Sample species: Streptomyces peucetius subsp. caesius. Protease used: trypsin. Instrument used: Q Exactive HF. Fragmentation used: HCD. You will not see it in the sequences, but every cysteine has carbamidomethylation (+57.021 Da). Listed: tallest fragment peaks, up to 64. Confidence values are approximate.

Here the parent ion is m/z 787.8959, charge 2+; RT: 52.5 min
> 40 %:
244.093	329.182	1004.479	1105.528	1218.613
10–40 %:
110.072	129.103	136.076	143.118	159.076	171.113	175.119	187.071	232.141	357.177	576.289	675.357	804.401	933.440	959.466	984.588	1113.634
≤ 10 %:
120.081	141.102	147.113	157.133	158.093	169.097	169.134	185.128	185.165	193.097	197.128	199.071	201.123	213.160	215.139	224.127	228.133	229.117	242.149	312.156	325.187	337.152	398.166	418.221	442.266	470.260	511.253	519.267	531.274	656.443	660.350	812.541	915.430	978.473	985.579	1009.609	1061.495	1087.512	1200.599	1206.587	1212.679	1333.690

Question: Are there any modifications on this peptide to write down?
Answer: No, nothing to report.

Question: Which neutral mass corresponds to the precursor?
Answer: 1573.777 Da, the result of (m/z minus 1.00728) times 2.

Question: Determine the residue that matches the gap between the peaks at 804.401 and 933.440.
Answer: The spacing comes out at 129.039. That corresponds to glutamate (E), residue mass 129.043.

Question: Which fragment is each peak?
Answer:
175.119	y1
232.141	y2
418.221	y3
519.267	y4
576.289	y5
675.357	y6
804.401	y7
933.440	y8
1004.479	y9
1105.528	y10
1218.613	y11
187.071	b2
244.093	b3
357.177	b4
470.260	b5
158.093	y1-17
915.430	y8-18
1087.512	y10-18
1200.599	y11-18
159.076	a2
329.182	a4
442.266	a5
143.118	int. GI-28
171.113	int. GI
197.128	int. LT-18
201.123	int. EV-28
215.139	int. LT
229.117	int. EV
242.149	int. AGI

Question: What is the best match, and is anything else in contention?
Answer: DAGILTAEEVGTWGR (confidence 99%)

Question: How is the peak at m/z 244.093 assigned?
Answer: The signal at m/z 244.093 is annotated b3: the first 3 residues (DAG), charge 1+.